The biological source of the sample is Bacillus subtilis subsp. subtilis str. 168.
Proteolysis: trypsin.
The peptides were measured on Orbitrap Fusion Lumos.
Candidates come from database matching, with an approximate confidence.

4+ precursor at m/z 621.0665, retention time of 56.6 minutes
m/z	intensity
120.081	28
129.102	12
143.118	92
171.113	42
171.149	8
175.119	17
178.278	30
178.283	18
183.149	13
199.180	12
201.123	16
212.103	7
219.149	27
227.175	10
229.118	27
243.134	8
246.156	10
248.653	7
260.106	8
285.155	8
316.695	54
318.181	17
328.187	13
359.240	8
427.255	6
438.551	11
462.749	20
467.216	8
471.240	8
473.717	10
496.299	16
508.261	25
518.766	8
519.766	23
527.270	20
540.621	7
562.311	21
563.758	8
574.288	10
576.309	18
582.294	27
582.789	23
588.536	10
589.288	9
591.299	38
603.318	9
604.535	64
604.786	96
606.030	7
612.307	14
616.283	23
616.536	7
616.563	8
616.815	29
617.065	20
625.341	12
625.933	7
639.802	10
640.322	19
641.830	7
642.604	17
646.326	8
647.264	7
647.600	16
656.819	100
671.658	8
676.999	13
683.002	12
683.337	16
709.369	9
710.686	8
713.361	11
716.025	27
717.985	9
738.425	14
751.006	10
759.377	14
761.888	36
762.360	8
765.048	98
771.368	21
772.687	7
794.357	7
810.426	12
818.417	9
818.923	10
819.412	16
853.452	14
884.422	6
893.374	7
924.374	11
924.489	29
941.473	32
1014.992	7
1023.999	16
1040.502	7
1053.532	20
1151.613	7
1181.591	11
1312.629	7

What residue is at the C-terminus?
R (arginine).

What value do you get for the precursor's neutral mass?
It comes to 2480.237 Da, via (m/z − 1.00728) × 4.

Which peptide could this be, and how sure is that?
AVFVETPTNPLMQEADIEHIAR
How sure: confident, 99%

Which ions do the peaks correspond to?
[(656.819, "y11^2+"), (143.118, "a2"), (171.113, "b2"), (591.299, "y10^2+"), (761.888, "y13^2+"), (941.473, "b9-18"), (616.815, "prec-17^4+"), (924.489, "y8"), (120.081, "imm(F)"), (229.118, "internal-VE"), (582.294, "y10-18^2+"), (508.261, "y13^3+"), (582.789, "y10-17^2+"), (617.065, "prec-17^4+ iso1"), (1053.532, "y9"), (527.270, "y9^2+"), (462.749, "y8^2+"), (175.119, "y1"), (318.181, "b3"), (1023.999, "y18-18^2+"), (496.299, "y4"), (201.123, "internal-VE-28"), (853.452, "y7"), (738.425, "y6"), (612.307, "y16^3+"), (625.341, "y5"), (1181.591, "y10"), (713.361, "y12^2+"), (246.156, "y2"), (285.155, "y7^3+"), (243.134, "internal-IE"), (260.106, "internal-MQ"), (359.240, "y3"), (616.563, "prec-18^4+"), (212.103, "internal-NP"), (1312.629, "y11"), (1151.613, "b11-18"), (248.653, "y4^2+")]

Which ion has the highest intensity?
m/z 656.819 is assigned as y11^2+, that is, the last 11 residues (MQEADIEHIAR), charge 2+.

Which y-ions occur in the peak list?
y1, y2, y3, y4, y5, y6, y7, y8, y9, y10, y11, y12, y13 and y16.